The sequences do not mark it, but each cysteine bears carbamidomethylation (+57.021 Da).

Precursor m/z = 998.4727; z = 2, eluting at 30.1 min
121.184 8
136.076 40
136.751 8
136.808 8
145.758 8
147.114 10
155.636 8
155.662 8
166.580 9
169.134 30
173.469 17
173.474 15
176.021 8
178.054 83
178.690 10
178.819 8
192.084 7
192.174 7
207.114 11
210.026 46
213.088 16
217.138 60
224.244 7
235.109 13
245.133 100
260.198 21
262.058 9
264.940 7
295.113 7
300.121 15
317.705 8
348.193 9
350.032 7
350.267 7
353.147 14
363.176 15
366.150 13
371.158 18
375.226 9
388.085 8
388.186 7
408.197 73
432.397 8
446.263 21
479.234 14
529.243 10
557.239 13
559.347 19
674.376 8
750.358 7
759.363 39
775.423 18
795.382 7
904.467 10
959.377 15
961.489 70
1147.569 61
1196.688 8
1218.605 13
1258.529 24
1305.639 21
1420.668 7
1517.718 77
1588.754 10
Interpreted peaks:
147.114 → y1
260.198 → y2
375.226 → y3
446.263 → y4
559.347 → y5
674.376 → y6
775.423 → y7
904.467 → y8
961.489 → y9
1147.569 → y10
1218.605 → y11
1305.639 → y12
1420.668 → y13
1517.718 → y14
759.363 → y14(2+)
1588.754 → y15
245.133 → b2
408.197 → b3
479.234 → b4
750.358 → y14-H2O(2+)
217.138 → a2
207.114 → internal YA-CO
213.088 → internal PD
235.109 → internal YA
295.113 → internal MY
300.121 → internal PDS
366.150 → internal MYA
371.158 → internal APDS
557.239 → internal PDSAW
136.076 → immonium Y
Best hit: LMYAPDSAWGETDIADLK
Match confidence: 0.99
PTMs: none; Formula: C89H134N20O30S; Precursor mass error: +0.7 ppm; Matched intensity: 64%; Backbone bonds with an ion: 16 of 17; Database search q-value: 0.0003; Observed mass: 1994.931 Da

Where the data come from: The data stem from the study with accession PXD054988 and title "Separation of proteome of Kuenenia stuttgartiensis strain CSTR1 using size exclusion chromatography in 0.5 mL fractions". Sample from Candidatus Kuenenia stuttgartensis. Sample details: run type: fraction series; strain: CSTR1; material: cell extract; extract: size exclusion fraction F3 (0.5 mL); fraction: F3. Digest: trypsin. The instrument in this experiment was Orbitrap Fusion; ions were fragmented by HCD.